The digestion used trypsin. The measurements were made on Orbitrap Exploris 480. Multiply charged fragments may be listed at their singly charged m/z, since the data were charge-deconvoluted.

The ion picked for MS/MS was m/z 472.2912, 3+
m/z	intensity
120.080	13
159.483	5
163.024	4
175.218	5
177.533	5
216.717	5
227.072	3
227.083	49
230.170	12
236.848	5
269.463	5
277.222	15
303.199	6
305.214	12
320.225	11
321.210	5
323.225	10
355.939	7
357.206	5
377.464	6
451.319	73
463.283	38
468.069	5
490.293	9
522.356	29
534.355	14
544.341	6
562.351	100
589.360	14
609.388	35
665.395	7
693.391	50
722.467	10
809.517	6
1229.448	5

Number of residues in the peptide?
The peptide is 8 residues long.

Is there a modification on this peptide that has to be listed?
Yes - a TMTpro tag on the N-terminus and a TMTpro tag on K8.

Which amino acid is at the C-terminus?
Lysine (K).

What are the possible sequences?
(tmtpro)-GTVMISAK(tmtpro) 99%

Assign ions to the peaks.
ion	m/z
intact tag	305.214
y1	451.319
b2	463.283
y2	522.356
a3	534.355
b3-H2O	544.341
b3	562.351
y3	609.388
a4	665.395
b4	693.391
y4	722.467

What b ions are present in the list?
b2, b3 and b4.

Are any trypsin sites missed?
None present.